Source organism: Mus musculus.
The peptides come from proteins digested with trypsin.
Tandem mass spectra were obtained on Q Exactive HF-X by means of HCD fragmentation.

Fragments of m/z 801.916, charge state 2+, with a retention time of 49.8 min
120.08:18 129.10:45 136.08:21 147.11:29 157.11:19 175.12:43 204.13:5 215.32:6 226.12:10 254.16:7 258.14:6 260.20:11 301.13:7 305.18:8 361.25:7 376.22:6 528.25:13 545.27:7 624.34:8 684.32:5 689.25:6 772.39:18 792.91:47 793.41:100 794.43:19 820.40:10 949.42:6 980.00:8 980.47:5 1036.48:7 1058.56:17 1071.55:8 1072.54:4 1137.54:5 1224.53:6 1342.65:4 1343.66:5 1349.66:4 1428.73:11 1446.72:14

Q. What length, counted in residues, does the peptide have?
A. 14 residues long.

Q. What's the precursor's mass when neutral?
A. It comes to 1601.817 Da, via (m/z − 1.00728) × 2.

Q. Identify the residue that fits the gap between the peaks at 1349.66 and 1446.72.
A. The match is proline (P): gap 97.06, residue mass 97.05.

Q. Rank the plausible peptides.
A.
#1 RPSLLSEFQPGSER [0.99]

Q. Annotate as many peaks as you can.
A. 793.41 -> p-NH3++; 792.91 -> p-H2O++; 175.12 -> y1+; 157.11 -> y1-H2O+; 120.08 -> immonium F; 1058.56 -> b9+; 1446.72 -> y13+; 528.25 -> y5-NH3+; 1428.73 -> b13+; 820.40 -> y7+; 226.12 -> QP internal; 1036.48 -> y9+; 254.16 -> b2+; 545.27 -> y5+; 949.42 -> y8+; 1349.66 -> y12+

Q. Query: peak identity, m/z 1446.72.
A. It is y13+ at m/z 1446.72: the last 13 residues (PSLLSEFQPGSER), charge 1+.

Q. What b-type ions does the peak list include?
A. b2, b9 and b13.